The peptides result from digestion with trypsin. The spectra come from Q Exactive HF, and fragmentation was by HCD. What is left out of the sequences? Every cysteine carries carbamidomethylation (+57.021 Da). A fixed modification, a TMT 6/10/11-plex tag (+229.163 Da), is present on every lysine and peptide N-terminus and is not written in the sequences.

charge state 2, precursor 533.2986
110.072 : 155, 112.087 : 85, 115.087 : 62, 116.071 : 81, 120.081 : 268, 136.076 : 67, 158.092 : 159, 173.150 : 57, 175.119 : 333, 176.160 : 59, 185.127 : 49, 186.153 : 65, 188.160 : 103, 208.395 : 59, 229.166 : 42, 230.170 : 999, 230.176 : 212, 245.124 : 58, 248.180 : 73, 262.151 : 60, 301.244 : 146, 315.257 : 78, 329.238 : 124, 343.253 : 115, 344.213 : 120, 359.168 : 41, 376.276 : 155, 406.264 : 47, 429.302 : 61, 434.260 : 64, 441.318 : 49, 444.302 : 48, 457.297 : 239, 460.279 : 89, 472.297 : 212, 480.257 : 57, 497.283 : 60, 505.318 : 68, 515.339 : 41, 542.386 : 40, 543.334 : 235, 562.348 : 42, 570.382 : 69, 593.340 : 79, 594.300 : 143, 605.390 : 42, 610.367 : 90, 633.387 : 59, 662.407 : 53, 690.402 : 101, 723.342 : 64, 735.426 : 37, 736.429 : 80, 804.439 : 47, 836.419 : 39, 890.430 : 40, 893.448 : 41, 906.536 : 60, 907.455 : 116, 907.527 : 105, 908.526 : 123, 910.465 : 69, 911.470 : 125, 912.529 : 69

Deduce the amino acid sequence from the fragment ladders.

With a charge of 2+, the precursor at m/z 533.2986 amounts to 1064.583 Da as a neutral molecule.

y ladder as read from the C-terminus, with water plus a proton (19.018) as the base:
y1 175.119: +156.101 = R
y2 262.151: +87.032 = S
y ion 594.300: +332.149 = a gap of unknown composition
y ion 723.342: +129.042 = E
The whole peptide (MH+) lies 342.25 above the last y ion, matching L/I with the terminal +229.16

b series, reading in from the N-terminus, initial value a proton (1.007):
b1 343.253: +342.246 = L/I with the terminal +229.16
b2 472.297: +129.044 = E
b3 543.334: +71.037 = A
b4 690.402: +147.068 = F
b5 804.439: +114.037 = N
Remaining mass between the last b ion and MH+ - H2O: 243.14 = a gap (could be R + S, in either order)

The peptide matched here is LEAFNSR; its mass is calculated as 1064.582 Da. The ladders do not distinguish L from I.

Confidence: 98%
Annotated peaks:
intact tag	230.170
y1	175.119
imm(F)	120.081
b3	543.334
b2	472.297
y1-NH3	158.092
y5	594.300
b1	343.253
b4	690.402
imm(R-NH3)	112.087
a1	315.257
y6	723.342
y2	262.151
y2-NH3	245.124
a4	662.407
a2	444.302
b5	804.439
y3-NH3	359.168
a3	515.339